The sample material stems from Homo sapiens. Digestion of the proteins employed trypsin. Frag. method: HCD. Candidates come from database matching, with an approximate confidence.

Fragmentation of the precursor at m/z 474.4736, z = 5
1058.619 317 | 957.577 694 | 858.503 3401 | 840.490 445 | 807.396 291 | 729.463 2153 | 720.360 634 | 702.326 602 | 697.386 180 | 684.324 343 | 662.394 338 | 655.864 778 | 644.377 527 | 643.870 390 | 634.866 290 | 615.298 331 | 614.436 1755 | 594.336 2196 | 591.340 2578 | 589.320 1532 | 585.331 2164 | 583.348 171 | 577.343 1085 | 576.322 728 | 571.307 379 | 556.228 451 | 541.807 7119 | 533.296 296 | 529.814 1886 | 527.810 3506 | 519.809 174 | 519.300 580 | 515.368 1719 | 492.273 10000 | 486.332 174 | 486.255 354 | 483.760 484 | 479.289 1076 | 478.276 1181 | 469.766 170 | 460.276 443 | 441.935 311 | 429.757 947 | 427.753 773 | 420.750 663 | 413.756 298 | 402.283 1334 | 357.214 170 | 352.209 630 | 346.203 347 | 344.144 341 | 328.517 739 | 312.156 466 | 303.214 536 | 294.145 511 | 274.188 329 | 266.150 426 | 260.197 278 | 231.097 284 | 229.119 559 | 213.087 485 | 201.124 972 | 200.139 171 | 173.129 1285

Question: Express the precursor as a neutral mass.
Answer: Applying (m/z − 1.00728) × 5 yields 2367.332 Da.

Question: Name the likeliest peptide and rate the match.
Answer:
1. (ac)-RKRGEKGEVVETVEDVIVRK (prob. 0.99)

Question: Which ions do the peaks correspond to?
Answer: TV-CO internal 173.129 | TV internal 201.124 | ET-H2O internal 213.087 | EV internal 229.119 | ET internal 231.097 | y2 303.214 | b8+++ 328.517 | VED internal 344.144 | y3 402.283 | y7-H2O++ 420.750 | b7++ 427.753 | y7++ 429.757 | y8++ 479.289 | b8-NH3++ 483.760 | b8++ 492.273 | y4 515.368 | y9++ 529.814 | b9-NH3++ 533.296 | b9++ 541.807 | y10-H2O++ 585.331 | b10++ 591.340 | y10++ 594.336 | y5 614.436 | y11-H2O++ 634.866 | y11++ 643.870 | y11++ isotope 644.377 | b11++ 655.864 | b12-H2O++ 697.386 | y6 729.463 | y7-H2O 840.490 | y7 858.503 | y8 957.577 | y9 1058.619

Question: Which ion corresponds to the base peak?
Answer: The signal at m/z 492.273 is annotated b8++: the first 8 residues (RKRGEKGE), charge 2+.